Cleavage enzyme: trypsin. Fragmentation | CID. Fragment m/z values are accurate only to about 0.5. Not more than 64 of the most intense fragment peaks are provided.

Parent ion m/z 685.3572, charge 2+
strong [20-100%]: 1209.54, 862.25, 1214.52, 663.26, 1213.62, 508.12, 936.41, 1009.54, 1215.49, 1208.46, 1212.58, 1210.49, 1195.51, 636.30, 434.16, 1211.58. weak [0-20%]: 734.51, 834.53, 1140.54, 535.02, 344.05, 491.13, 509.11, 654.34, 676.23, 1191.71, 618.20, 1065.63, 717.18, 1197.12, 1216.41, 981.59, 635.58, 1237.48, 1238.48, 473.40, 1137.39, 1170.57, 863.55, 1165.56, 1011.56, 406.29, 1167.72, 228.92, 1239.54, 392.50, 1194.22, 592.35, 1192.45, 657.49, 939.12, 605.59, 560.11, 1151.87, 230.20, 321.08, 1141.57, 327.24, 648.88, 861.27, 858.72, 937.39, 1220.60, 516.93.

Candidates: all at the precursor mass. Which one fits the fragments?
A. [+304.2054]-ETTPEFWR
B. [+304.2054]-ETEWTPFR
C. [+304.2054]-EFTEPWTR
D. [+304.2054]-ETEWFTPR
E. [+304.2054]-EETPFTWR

A
How many b and y ions match? 9 for A, 4 for B, 3 for C, 4 for D and 4 for E.

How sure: 99%
Fragment ions: 344.05 = y2-NH3, 406.29 = a1, 434.16 = b1, 491.13 = y3-NH3, 508.12 = y3, 509.11 = y3 M+1, 535.02 = b2, 618.20 = b3-H2O, 636.30 = b3, 676.23 = prec-H2O++, 717.18 = y5-NH3, 734.51 = y5, 862.25 = b5, 936.41 = y7, 937.39 = y7 M+1, 1009.54 = b6, 1195.51 = b7